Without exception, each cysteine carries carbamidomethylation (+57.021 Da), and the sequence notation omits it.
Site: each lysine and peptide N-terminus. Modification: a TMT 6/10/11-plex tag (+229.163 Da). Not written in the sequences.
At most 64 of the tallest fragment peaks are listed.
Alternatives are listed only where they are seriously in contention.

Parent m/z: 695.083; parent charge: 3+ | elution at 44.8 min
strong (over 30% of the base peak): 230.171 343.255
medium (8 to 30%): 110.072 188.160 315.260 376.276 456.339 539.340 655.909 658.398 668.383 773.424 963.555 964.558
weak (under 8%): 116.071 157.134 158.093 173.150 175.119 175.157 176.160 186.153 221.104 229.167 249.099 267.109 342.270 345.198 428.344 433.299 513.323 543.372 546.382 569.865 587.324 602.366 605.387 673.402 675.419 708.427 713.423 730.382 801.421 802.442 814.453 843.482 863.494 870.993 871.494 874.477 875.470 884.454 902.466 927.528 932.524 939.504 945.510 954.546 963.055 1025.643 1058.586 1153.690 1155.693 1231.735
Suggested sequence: ILSDDTALKEYK
Estimated probability: 0.99
Also possible: -
Formula: C86[13C]12H162N17[15N]3O28 | Bond coverage: 11 of 11 | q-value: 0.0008 | Protein: UV excision repair protein RAD23 homolog B (Rad23b, P54728) | Species: Mus musculus | Observed mass: 2082.227 Da | Order taken from the database: none
Explained peaks: whole tag = 230.171; b1+ = 343.255; a1+ = 315.260; y1+ = 376.276; y7++ = 655.909; y2+ = 539.340; b5+ = 773.424; b2+ = 456.339; b4+ = 658.398; y3+ = 668.383; y8++ = 713.423; y11++ isotope = 871.494; b7+ = 945.510; y11++ = 870.993; b6+ = 874.477; y4++ = 513.323; y10++ = 814.453; b3+ = 543.372; y5++ = 569.865; y4+ = 1025.643; y6++ = 605.387; b8+ = 1058.586; b9++ = 708.427; a2+ = 428.344

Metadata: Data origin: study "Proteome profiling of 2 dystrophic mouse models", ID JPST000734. Organism of origin: Mus musculus. Sample conditions: strain: C57BL/6 background; material: tibialis anterior muscle; health: mixed: healthy and Duchenne muscular dystrophy models; time: 80 weeks of age; multiplexed genotypes: wild type, mdx, mdx52 (3 mice each); fraction: IEF fraction 54. Peptides were produced with trypsin as the protease. Instrument: Q Exactive; fragmentation: HCD.